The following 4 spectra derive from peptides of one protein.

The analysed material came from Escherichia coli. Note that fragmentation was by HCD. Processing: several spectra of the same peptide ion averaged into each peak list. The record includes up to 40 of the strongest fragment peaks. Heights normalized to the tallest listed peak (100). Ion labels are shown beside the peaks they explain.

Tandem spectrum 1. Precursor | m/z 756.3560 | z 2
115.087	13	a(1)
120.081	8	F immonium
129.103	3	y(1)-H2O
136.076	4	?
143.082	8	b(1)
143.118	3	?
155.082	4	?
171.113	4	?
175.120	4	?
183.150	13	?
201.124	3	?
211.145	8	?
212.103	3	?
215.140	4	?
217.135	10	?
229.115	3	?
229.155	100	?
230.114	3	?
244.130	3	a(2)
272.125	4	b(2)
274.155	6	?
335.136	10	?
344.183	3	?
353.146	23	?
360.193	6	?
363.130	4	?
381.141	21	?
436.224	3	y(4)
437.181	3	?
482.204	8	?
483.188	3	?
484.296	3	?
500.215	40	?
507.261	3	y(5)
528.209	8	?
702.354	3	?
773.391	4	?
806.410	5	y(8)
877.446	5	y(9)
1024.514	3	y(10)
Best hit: (+43.01)-VETDFAAEVAAMSK
Assignment confidence: 99%

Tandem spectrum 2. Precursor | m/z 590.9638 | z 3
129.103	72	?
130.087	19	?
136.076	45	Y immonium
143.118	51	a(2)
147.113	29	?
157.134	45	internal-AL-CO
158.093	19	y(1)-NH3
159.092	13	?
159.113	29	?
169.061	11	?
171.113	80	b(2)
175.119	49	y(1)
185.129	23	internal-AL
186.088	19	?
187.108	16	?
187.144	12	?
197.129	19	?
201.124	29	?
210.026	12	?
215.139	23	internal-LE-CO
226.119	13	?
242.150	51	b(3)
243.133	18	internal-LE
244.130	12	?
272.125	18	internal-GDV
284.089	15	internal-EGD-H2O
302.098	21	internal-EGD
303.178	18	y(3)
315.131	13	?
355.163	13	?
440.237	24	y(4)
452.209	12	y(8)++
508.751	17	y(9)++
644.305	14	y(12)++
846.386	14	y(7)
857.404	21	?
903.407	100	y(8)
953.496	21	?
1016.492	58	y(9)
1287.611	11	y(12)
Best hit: VAALEGDVLGS(+27.99)YQHGAR
Assignment confidence: 99%

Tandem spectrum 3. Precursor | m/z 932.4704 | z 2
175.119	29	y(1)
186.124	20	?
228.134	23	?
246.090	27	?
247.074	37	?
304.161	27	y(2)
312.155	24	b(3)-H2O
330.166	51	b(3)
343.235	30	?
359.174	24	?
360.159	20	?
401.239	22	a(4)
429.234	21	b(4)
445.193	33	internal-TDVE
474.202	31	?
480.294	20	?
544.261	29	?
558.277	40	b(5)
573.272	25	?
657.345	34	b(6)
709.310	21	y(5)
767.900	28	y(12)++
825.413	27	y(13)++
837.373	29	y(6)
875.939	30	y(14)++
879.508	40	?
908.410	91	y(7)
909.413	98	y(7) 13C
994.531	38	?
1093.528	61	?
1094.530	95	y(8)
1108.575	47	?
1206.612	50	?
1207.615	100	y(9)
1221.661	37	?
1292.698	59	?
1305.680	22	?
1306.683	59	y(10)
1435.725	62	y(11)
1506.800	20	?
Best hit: ITDVEVLK(+58.01)AQFEEER
Assignment confidence: 99%

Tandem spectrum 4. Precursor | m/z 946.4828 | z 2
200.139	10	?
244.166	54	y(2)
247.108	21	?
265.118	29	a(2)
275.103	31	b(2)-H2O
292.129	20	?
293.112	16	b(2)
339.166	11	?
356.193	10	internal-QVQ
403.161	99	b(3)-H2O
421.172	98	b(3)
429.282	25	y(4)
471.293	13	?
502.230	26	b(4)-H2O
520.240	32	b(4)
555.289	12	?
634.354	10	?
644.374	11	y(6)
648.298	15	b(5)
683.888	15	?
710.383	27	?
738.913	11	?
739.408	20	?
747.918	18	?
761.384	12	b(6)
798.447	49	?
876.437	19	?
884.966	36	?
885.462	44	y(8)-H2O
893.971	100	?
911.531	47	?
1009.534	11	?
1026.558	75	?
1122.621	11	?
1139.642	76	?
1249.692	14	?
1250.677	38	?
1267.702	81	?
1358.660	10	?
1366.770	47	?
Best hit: EYQVQLDIAM(+57.02)QSGKPK
Assignment confidence: 98%

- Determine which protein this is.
  Elongation factor Ts (tsf, P0A6P1).

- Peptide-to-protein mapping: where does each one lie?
  ITDVEVLKAQFEEER (105-119), VAALEGDVLGSYQHGAR (135-151), EYQVQLDIAMQSGKPK (194-209), VETDFAAEVAAMSK (268-281).

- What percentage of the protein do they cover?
  Out of 283 residues, 62; that is 22%.